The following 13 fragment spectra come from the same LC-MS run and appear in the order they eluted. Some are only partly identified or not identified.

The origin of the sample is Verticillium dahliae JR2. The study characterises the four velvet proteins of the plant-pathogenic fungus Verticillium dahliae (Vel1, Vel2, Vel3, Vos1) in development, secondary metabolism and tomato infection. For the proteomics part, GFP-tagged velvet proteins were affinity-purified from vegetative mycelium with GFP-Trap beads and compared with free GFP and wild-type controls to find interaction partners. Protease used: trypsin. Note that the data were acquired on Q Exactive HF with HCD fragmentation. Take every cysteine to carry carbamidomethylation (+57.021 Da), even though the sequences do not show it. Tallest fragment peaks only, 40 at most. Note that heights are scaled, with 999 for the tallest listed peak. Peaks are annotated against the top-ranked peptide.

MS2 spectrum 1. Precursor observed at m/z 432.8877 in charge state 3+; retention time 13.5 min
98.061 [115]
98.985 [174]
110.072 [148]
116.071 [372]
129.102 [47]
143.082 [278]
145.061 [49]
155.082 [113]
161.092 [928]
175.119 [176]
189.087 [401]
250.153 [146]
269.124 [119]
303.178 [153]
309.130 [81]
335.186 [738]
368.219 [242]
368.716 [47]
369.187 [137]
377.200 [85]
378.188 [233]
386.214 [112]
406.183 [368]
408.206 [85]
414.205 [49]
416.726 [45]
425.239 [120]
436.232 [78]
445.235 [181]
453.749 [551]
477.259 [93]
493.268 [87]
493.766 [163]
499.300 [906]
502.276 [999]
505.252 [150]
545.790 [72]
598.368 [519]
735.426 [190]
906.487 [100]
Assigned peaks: none made
Peptide candidates: no confident match

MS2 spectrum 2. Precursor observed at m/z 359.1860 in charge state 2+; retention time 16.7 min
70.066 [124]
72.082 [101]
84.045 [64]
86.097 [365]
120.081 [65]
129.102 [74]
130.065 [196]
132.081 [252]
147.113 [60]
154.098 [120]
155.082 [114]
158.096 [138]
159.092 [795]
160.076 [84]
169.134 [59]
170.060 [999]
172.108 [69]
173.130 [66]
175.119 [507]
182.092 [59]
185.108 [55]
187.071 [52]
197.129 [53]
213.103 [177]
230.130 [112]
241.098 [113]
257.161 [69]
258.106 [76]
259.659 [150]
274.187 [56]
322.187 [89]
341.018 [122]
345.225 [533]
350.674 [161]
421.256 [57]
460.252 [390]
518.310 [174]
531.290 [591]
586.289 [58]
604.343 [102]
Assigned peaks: none made
Peptide candidates: no reliable match

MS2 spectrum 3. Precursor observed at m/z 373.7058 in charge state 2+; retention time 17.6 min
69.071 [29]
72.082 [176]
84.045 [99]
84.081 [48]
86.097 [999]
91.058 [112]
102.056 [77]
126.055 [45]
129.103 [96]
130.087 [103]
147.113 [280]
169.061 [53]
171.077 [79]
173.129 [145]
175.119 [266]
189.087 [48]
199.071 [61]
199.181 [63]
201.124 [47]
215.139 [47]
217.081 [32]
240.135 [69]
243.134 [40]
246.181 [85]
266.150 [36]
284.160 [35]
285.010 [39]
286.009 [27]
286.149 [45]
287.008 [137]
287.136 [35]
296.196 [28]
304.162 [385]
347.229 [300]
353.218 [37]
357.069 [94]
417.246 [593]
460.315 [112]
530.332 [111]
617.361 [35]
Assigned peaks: 86.097 = immonium L/I | 417.246 = y4 | 147.113 = y1 | 72.082 = immonium V | 530.332 = y5 | 130.087 = y1-NH3 | 84.045 = immonium E-H2O | 129.103 = y1-H2O | 246.181 = y2 | 102.056 = immonium E | 199.071 = b2-H2O | 84.081 = immonium K-NH3 | 189.087 = a2 | 215.139 = EI-CO internal | 243.134 = EI internal | 217.081 = b2
Peptide candidates:
1. SEIGNVK, likely

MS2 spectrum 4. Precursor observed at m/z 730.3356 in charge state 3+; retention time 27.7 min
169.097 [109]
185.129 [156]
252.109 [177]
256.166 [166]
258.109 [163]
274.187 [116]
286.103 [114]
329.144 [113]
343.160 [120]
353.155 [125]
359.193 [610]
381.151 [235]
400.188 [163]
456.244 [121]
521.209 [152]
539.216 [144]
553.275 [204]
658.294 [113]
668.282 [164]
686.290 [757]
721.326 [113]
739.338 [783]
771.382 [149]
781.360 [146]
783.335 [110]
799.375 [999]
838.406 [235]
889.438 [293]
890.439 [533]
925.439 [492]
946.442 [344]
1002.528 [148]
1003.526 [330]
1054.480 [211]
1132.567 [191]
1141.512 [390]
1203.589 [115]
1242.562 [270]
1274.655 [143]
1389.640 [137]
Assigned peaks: none made
Peptide candidates: none found

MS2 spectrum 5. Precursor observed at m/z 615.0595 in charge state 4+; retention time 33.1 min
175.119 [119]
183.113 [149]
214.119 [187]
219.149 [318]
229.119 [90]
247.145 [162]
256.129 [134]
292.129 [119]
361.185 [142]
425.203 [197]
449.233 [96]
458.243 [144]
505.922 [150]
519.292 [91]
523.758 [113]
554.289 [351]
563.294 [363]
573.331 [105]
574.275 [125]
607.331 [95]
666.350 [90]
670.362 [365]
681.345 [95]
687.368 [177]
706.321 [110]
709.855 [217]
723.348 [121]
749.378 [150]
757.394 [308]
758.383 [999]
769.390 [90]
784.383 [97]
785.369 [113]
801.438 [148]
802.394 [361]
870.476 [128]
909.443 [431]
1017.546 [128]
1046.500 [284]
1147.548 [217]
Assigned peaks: none made
Peptide candidates: not identified

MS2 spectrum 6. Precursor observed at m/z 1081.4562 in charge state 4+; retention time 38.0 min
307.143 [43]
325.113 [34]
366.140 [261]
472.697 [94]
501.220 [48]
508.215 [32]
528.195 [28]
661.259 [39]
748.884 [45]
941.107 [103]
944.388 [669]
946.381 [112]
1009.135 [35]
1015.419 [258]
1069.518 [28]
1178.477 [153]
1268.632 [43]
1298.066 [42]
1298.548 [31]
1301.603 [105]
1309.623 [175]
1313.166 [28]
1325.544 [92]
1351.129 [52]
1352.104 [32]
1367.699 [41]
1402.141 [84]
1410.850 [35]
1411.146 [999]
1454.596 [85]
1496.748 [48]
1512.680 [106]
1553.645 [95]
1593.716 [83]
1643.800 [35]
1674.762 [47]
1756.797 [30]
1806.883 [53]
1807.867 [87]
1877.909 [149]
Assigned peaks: none made
Peptide candidates: not identified

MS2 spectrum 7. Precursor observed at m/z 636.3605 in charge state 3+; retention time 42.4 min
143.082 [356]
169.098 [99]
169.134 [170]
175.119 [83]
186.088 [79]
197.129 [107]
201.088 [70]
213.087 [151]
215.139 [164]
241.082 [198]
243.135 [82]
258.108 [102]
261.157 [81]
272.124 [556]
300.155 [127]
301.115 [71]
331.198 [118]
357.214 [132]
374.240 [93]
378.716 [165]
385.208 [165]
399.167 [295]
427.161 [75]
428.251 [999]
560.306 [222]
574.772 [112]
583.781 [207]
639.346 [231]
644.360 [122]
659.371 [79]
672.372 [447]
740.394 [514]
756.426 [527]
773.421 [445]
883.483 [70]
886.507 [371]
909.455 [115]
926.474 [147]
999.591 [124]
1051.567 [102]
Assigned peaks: none made
Peptide candidates: not identified

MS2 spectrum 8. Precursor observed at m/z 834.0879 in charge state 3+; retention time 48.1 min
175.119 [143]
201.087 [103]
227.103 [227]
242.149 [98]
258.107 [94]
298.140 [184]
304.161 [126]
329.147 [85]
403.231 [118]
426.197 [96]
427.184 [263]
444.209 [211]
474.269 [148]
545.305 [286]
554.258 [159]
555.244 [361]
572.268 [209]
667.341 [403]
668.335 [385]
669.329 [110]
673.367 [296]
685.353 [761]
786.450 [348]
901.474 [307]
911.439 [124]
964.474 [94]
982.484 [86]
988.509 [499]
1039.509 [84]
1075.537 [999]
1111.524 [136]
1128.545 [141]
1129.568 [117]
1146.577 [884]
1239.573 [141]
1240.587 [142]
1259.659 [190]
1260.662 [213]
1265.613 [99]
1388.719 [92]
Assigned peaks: none made
Peptide candidates: no confident match

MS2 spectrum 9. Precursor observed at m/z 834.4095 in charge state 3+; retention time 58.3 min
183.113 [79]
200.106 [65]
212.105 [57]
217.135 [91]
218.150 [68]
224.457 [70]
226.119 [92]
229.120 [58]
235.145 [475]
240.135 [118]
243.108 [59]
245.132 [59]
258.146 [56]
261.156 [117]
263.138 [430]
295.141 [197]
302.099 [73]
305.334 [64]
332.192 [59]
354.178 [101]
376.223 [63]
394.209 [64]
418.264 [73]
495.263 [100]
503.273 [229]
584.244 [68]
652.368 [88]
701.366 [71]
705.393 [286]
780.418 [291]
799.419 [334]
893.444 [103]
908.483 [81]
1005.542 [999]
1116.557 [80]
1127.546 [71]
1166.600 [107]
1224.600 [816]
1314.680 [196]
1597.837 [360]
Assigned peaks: none made
Peptide candidates: unidentified

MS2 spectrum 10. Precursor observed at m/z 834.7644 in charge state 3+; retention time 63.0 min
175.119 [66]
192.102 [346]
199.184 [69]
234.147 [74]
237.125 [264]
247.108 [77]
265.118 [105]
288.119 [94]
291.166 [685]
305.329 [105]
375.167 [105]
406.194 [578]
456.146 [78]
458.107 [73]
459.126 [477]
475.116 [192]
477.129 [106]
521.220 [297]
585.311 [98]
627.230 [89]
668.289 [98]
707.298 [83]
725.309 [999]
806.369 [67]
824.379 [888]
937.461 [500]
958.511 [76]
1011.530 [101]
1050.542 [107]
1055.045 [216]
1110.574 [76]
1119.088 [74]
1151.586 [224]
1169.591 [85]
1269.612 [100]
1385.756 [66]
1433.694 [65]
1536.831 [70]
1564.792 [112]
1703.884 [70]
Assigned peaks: none made
Peptide candidates: unassigned

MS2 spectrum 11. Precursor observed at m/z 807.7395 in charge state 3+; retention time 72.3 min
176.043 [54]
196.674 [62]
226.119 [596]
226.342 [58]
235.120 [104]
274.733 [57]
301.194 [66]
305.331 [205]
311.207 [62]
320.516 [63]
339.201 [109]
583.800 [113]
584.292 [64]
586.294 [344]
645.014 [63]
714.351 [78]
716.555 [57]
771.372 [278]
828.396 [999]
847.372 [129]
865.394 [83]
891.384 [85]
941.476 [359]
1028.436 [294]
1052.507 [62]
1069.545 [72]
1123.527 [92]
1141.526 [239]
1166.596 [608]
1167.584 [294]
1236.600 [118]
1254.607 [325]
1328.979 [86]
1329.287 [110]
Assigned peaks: none made
Peptide candidates: unknown

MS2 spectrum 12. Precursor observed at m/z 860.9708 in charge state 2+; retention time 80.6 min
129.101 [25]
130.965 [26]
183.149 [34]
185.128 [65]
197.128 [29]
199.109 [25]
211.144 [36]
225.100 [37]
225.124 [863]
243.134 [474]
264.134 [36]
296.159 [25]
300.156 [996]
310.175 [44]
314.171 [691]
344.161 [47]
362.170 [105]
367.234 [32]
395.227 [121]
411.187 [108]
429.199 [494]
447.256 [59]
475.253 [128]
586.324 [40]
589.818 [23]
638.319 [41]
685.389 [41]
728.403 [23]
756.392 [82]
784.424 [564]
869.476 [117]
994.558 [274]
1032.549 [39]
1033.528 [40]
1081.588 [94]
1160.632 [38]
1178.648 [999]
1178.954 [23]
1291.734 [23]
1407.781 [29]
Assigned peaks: none made
Peptide candidates: unassigned

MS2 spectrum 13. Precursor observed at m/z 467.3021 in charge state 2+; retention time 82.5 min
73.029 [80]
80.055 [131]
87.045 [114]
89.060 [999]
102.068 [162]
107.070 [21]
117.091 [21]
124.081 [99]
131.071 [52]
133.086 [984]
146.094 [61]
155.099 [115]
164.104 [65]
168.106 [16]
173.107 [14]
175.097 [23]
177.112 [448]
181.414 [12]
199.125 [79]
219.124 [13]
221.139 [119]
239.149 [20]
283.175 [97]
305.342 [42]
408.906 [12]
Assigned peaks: none made
Peptide candidates: unidentified